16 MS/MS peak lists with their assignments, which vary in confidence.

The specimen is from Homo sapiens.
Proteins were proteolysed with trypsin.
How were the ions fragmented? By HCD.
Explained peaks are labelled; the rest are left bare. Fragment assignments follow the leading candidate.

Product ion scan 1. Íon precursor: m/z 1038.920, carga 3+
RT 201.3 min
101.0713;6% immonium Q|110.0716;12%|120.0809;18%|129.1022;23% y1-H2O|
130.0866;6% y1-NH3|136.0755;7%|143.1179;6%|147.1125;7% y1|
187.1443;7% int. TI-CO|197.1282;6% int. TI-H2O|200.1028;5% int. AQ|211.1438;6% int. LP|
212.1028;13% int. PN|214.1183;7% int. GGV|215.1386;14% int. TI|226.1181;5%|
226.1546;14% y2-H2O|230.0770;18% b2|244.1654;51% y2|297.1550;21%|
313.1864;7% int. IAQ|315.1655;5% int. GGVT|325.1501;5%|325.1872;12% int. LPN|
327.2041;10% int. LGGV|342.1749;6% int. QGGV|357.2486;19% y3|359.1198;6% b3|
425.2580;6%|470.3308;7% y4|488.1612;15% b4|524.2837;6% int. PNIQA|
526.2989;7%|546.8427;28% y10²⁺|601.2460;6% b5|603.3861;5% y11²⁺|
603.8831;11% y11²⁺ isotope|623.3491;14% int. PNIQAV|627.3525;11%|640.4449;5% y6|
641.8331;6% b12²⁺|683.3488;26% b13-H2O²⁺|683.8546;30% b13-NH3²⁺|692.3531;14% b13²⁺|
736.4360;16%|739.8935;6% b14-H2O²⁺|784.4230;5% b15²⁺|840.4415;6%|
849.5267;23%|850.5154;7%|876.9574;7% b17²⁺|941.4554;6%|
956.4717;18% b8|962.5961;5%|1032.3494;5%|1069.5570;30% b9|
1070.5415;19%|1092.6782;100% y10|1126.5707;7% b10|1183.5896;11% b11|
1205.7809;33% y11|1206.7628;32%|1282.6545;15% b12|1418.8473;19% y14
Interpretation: NDEELNKLLGGVTIAQGGVLPNIQAVLLPK via the M+1 peak
Match confidence: 85%
Competing matches: NDEELNKLLGGVTIAQ(+0.98)GGVLPNIQAVLLPK [5%]
Modifications: none
Residues whose order the peaks leave open: N1-D2, N6-L8, I14-A15, G18-V19, P21-Q24, A25-V26

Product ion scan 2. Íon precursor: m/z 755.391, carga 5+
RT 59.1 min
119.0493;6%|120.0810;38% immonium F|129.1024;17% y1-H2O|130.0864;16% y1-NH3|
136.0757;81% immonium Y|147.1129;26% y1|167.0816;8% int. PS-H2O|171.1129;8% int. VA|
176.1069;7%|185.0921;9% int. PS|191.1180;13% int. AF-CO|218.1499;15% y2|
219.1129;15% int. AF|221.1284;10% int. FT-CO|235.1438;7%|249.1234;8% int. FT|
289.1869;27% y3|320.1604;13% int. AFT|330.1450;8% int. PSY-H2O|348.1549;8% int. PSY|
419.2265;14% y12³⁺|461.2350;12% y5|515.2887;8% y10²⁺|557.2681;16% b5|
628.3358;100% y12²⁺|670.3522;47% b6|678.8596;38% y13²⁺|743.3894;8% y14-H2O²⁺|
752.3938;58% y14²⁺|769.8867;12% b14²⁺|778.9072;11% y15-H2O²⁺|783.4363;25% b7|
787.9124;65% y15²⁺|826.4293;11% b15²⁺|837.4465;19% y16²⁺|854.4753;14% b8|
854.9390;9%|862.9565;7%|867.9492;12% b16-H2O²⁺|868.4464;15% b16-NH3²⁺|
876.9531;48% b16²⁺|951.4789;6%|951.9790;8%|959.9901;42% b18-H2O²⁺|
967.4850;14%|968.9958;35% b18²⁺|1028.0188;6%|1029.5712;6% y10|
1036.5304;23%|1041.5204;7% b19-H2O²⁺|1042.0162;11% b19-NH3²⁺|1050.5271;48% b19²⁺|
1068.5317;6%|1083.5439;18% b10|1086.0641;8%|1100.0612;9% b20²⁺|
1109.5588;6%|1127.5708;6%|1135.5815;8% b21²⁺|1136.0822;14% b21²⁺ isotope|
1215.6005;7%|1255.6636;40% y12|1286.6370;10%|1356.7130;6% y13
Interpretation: N(+0.98)GRVEIIANDQGNRITPSYVAFTPEGERLIGDAAK
Match confidence: 99%
Modifications: deamidation on N1
Species: Homo sapiens
Residues whose order the peaks leave open: N1-E5, N9-D10, Q11-R14, P17-S18, P24-E25, G26-I30, G31-D32

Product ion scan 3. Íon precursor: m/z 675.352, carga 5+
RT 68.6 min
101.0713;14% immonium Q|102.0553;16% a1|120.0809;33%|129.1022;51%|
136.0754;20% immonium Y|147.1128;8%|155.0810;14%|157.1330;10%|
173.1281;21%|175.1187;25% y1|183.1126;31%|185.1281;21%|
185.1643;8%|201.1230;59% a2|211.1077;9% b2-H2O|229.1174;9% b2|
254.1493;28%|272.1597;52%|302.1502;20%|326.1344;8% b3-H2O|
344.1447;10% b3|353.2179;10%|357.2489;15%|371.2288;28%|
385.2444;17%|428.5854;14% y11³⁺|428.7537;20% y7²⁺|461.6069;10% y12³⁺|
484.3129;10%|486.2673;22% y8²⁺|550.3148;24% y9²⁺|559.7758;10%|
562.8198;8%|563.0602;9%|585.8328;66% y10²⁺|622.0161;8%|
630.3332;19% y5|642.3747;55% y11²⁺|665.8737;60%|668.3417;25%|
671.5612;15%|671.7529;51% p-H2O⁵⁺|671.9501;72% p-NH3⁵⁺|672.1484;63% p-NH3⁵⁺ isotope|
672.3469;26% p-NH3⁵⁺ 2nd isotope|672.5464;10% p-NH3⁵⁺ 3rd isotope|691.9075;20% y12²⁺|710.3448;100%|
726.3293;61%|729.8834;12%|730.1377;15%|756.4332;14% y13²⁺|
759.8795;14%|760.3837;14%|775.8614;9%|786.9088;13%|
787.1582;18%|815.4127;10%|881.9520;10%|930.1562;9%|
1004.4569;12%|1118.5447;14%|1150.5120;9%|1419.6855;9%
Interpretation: EVDLKDYEDQQKQLEQ(+0.98)VIAKDLLPSRDR
Match confidence: 75%

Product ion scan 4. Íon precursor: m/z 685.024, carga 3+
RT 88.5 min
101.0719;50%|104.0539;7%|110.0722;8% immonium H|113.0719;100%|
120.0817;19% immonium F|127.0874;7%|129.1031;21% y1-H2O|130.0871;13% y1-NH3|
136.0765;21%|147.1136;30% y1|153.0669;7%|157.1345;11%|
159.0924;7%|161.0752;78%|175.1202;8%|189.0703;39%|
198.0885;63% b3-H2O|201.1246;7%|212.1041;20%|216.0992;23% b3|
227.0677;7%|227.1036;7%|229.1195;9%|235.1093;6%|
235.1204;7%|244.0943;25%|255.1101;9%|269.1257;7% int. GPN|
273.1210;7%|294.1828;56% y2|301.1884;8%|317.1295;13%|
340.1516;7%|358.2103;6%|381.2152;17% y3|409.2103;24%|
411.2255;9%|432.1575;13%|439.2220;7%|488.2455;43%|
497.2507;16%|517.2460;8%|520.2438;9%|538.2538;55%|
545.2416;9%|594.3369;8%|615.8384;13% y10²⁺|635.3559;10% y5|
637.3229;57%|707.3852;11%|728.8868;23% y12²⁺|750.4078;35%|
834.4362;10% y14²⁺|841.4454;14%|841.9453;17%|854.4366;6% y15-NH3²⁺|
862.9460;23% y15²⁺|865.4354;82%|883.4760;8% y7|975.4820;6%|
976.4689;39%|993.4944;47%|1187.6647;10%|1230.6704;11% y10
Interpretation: GSALGPNPEPHLTFPR(+0.98)SFK
Match confidence: 99%
Modifications: citrullination on R16
Species: Homo sapiens
Residues whose order the peaks leave open: G1-A3, P6-N7, P8-E9, P10-L12, T13-F14, P15-R16

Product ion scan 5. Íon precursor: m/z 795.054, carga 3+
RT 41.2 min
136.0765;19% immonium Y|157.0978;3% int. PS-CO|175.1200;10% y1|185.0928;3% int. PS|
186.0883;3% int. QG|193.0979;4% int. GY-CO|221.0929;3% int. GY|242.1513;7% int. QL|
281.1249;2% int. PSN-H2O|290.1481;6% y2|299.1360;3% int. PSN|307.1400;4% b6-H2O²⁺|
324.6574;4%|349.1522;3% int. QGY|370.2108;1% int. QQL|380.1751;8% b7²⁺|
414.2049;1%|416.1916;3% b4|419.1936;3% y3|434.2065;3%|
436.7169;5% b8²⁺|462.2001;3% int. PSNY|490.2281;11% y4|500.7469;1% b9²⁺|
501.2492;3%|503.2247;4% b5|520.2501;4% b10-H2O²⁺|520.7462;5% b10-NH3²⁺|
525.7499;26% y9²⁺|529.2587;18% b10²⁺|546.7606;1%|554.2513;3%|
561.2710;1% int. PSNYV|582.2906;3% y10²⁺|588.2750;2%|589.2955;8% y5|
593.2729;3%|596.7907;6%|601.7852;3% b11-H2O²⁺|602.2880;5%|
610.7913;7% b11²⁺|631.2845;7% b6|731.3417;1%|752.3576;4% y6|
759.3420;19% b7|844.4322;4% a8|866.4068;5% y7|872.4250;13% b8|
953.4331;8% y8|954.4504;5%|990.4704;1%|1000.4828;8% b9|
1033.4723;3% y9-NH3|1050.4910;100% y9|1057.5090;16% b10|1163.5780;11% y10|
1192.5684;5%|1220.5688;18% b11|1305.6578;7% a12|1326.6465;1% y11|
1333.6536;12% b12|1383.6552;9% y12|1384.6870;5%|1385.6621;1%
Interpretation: RDGSSQQLQGYIPSNYVAEDR
Match confidence: 99%
Modifications: none
Species: Homo sapiens
Residues whose order the peaks leave open: R1-S4

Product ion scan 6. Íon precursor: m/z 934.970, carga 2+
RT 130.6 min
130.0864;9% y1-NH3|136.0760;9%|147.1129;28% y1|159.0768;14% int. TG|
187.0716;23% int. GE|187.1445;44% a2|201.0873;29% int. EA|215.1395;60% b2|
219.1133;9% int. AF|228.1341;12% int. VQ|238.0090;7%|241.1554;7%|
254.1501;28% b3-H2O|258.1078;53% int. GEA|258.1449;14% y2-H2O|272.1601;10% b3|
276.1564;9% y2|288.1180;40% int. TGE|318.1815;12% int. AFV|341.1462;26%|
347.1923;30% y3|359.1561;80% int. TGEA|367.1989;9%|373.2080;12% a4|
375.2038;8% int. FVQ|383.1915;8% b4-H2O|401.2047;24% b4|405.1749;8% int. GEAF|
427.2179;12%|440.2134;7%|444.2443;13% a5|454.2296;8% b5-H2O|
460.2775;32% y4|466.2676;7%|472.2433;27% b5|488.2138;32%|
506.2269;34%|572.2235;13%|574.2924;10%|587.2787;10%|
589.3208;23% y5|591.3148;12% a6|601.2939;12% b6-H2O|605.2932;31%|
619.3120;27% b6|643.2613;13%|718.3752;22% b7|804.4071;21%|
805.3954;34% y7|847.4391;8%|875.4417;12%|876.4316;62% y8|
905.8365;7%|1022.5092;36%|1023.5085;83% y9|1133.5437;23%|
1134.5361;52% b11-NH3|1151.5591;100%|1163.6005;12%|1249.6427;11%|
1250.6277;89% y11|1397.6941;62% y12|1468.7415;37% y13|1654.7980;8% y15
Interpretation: ITGEAFVQFASQ(+0.98)ELAEK
Match confidence: 98%
Modifications: deamidation on Q12
Species: Homo sapiens
Residues whose order the peaks leave open: I1-T2, S11-Q12

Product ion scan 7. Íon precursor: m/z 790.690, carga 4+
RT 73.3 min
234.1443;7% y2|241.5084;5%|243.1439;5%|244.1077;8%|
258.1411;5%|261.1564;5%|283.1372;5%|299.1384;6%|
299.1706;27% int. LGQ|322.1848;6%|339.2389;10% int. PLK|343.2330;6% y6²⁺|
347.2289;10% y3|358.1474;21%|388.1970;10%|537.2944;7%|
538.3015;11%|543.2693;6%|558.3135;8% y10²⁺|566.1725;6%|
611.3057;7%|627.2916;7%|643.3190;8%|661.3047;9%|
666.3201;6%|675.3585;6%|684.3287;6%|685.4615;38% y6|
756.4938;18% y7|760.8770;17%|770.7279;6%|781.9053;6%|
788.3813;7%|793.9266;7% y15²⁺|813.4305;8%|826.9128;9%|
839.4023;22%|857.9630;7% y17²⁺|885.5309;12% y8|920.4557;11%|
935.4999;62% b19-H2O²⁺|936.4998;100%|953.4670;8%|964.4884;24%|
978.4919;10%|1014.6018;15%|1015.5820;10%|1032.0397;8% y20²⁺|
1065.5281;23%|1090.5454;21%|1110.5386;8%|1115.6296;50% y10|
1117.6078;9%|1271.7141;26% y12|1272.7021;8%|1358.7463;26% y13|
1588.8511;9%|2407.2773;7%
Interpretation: SVLGQLGITKVFSNGADLSGVTEEAPLKLSK via the M+1 peak
Match confidence: 90%
Modifications: none
Species: Homo sapiens
Residues whose order the peaks leave open: S1-V11, F12-N14, G15-A16, D17-L18, G20-V21, T22-E23, P26-K28, S30-K31

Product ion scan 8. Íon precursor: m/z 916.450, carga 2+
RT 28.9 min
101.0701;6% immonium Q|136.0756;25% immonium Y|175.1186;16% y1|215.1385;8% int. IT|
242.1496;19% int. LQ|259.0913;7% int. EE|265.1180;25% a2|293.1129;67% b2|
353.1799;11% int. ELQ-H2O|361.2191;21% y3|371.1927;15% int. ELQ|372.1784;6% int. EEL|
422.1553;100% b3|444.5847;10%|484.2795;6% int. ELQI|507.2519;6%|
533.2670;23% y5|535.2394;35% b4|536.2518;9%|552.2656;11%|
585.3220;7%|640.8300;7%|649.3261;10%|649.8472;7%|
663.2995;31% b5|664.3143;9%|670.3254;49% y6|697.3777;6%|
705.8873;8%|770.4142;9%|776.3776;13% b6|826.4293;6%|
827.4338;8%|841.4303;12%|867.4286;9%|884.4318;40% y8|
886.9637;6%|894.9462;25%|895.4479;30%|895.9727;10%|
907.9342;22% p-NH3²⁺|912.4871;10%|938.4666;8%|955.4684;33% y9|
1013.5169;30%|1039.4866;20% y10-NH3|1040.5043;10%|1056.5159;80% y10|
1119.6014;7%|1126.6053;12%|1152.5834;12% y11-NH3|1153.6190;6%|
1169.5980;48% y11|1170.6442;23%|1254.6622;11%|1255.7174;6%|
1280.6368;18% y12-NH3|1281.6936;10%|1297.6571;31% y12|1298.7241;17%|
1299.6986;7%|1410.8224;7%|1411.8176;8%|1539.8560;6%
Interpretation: YEELQITAGR(+0.98)HGDSVR
Match confidence: 99%
Modifications: citrullination on R10
Species: Homo sapiens
Residues whose order the peaks leave open: Y1-E2, G9-R10, G12-D13, S14-V15

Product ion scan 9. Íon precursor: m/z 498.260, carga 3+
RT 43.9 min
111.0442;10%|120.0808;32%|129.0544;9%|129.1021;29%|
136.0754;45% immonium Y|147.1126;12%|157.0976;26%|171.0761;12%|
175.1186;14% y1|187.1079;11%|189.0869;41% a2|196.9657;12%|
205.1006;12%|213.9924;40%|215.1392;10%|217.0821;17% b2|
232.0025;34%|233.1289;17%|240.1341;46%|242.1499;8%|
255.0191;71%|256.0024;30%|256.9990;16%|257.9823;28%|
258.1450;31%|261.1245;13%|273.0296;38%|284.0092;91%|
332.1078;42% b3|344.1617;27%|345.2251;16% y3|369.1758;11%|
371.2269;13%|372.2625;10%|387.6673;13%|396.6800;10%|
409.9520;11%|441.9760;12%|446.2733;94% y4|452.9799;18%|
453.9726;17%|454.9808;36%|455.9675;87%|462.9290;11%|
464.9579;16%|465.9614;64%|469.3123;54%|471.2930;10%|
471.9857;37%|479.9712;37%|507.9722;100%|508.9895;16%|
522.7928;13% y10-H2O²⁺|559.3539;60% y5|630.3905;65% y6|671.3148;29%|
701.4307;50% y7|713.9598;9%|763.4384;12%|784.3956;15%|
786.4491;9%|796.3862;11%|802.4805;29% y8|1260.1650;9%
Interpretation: SEDVPYTAALTAVR
Match confidence: 99%
Modifications: none
Species: Homo sapiens
Residues whose order the peaks leave open: S1-E2, V4-Y6, A12-V13

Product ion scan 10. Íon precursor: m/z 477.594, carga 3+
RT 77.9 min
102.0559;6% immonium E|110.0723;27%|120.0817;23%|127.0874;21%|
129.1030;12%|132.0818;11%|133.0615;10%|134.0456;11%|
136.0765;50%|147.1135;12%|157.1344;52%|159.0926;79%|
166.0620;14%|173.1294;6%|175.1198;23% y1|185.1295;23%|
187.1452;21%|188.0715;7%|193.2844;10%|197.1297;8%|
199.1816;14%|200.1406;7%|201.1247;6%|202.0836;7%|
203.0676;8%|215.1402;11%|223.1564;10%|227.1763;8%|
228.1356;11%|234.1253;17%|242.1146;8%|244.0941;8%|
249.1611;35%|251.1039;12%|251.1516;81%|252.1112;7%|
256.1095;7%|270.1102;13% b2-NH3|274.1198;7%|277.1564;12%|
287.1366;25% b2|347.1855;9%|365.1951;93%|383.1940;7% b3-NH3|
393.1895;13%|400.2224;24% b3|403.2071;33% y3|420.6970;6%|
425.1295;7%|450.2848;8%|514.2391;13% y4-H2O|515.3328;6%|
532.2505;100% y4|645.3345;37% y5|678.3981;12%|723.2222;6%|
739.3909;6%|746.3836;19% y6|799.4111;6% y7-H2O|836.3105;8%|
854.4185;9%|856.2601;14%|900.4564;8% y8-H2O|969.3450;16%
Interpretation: (+43.01)-DKILTATIENNR
Match confidence: 99%
Modifications: carbamylation on the N-terminus
Species: Homo sapiens
Residues whose order the peaks leave open: D1-K2, L4-A6

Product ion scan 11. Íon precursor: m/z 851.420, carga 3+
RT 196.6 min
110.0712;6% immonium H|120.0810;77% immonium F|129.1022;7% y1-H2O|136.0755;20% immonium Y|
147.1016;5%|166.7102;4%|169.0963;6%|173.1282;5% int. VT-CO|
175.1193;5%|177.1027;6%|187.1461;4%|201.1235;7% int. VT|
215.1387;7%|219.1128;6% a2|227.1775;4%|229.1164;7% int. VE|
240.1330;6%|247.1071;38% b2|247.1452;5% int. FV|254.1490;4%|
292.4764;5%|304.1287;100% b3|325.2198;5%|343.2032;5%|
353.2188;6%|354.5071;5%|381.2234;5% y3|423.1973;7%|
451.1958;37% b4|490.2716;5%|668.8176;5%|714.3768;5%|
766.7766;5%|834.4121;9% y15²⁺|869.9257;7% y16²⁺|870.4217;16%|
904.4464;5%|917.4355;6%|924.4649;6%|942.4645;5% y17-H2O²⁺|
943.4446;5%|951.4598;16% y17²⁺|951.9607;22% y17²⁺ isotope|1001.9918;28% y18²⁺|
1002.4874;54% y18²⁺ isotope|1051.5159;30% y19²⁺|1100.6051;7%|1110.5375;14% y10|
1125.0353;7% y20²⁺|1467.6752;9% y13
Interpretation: (+42.01)-GFGFVTYATVEEVDAAMNARPHK
Match confidence: 90%
Modifications: acetylation on the N-terminus
Residues whose order the peaks leave open: G1-F2, T9-V10, E11-V13, D14-R20, P21-K23

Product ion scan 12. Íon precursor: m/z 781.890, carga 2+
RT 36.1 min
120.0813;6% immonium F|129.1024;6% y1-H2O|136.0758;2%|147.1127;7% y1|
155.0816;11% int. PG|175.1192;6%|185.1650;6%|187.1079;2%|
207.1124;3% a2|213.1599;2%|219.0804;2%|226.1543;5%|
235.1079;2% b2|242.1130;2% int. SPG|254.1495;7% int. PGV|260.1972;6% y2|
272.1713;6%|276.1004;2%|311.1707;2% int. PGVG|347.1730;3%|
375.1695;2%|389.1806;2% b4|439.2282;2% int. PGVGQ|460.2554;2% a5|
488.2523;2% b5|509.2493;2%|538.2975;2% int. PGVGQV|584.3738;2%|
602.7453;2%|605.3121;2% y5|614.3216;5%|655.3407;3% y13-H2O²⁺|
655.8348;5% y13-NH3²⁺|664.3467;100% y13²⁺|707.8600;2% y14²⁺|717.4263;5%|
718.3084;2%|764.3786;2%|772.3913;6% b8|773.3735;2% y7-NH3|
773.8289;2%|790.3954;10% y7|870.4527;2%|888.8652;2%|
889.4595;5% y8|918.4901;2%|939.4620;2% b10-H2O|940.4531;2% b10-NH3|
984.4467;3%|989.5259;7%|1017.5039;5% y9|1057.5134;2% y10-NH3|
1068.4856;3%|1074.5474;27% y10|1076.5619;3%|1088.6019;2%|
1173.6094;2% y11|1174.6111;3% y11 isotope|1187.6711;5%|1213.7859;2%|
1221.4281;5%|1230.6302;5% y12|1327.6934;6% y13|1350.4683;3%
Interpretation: FSPGVGQVNATDEIK via the M+1 peak
Match confidence: 90%
Modifications: none
Species: Homo sapiens
Residues whose order the peaks leave open: N9-A10, T11-E13

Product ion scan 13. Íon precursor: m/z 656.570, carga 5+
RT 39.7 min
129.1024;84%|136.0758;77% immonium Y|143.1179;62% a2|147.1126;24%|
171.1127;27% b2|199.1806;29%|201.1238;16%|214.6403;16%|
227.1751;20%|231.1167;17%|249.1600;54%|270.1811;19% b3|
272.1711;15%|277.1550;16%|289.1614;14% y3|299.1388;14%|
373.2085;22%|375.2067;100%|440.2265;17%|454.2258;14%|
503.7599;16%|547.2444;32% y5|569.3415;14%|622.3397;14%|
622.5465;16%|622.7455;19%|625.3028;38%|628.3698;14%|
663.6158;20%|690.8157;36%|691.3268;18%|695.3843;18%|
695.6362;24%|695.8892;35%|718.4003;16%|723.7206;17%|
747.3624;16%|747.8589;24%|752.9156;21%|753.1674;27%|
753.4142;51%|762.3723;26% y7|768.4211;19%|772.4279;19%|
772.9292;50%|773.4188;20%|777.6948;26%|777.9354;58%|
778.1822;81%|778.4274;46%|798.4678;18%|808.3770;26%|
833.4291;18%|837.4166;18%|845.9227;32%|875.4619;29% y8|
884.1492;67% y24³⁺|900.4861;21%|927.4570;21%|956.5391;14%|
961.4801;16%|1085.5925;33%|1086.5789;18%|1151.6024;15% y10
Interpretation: GLVMVKPGSIKPHQKVEAQVYILSKEEGGR via the M+1 peak
Match confidence: 90%
Modifications: none
Species: Homo sapiens
Residues whose order the peaks leave open: G1-L2, M4-K6, P7-V20, Y21-I22, S24-K25, G28-R30

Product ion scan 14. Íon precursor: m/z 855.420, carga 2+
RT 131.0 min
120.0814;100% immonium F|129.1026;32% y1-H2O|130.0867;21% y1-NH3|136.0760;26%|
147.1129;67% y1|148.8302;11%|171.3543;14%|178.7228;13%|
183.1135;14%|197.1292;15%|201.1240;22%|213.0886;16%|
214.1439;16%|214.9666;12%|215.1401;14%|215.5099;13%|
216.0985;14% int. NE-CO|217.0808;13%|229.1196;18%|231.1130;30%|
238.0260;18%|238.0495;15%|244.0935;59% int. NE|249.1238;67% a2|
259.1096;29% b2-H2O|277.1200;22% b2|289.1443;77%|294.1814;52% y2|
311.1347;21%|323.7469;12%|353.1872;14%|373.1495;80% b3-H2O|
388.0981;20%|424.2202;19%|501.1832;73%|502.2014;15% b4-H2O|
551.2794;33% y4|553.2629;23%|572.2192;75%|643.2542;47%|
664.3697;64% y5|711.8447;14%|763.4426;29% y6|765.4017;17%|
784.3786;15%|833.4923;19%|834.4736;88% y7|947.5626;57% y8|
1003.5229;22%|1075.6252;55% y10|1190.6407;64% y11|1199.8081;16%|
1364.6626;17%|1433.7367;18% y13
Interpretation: EFNEDGALAVLQQ(+0.98)FK
Match confidence: 75%
Competing matches: EFNEDGALAVLQ(+0.98)QFK [25%]
Species: Homo sapiens

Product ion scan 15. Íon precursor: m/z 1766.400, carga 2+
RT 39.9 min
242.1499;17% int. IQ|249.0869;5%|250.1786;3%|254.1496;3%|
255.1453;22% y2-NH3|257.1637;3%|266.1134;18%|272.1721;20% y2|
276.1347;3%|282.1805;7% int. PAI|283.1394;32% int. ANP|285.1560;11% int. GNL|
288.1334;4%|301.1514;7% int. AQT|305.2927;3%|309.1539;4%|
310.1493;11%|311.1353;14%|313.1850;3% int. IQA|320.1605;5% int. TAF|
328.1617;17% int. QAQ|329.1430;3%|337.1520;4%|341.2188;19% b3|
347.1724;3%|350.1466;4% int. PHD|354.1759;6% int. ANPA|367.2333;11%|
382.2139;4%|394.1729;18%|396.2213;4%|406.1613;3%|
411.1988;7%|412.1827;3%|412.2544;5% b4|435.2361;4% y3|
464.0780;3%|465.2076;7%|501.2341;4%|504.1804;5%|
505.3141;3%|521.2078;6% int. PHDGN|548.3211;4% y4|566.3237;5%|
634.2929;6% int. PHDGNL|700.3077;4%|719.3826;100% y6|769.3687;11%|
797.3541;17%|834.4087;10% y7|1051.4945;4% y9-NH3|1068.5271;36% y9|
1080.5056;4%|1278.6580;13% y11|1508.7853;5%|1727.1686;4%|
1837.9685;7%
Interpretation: VIQAQTAFSANPANPAILSEASAPIPHDGNLYPR via the M+1 peak
Match confidence: 70%
Competing matches: VIQAQ(+0.98)TAFSANPANPAILSEASAPIPHDGNLYPR [15%]
Species: Homo sapiens

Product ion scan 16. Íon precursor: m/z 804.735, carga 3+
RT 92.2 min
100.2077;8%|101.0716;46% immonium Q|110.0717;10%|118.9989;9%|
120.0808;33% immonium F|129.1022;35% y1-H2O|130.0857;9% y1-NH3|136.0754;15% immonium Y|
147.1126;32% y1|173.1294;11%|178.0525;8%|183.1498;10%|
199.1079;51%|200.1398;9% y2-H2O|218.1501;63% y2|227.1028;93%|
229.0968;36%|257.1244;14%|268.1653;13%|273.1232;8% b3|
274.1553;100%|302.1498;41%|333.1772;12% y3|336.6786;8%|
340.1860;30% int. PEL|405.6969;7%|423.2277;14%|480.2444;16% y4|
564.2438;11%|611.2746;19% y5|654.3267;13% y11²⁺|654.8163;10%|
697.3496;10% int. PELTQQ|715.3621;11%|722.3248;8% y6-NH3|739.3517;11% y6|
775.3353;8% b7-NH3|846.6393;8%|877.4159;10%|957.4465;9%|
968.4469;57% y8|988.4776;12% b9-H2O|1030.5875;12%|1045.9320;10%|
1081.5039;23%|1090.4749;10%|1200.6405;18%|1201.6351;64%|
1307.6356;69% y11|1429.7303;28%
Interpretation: GSQQ(+0.98)YRALTVPELTQQMFDAK
Match confidence: 50%
Competing matches: GSQ(+0.98)QYRALTVPELTQQMFDAK [35%]